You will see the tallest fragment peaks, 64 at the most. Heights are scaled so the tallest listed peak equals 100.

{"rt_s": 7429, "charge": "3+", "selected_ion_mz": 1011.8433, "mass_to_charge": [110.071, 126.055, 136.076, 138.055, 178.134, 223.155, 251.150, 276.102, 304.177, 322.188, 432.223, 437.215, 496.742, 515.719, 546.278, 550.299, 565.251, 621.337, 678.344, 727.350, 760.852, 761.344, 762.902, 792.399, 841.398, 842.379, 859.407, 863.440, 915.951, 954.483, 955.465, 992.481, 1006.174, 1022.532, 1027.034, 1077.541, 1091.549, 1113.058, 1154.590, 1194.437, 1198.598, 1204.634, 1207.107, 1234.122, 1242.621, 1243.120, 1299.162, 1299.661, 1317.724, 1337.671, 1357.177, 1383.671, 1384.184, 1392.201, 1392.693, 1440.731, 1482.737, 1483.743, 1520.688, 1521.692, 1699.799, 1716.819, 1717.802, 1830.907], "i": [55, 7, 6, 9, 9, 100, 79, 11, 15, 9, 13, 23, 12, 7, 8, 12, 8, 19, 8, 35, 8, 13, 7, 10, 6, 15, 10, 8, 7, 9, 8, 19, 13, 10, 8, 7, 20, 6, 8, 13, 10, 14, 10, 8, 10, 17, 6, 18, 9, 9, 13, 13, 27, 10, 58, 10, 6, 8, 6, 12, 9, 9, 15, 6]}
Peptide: no peptide assigned

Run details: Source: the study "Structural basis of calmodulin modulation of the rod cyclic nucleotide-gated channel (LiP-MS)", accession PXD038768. This one is from Bos taurus. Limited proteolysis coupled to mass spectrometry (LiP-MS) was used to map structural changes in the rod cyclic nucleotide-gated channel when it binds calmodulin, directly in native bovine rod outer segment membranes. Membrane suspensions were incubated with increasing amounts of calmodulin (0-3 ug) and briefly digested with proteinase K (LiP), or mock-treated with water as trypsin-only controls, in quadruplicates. Sample conditions: material: rod outer segment membranes. Protease: trypsin. Spectra from Orbitrap Exploris 480, fragmentation method HCD.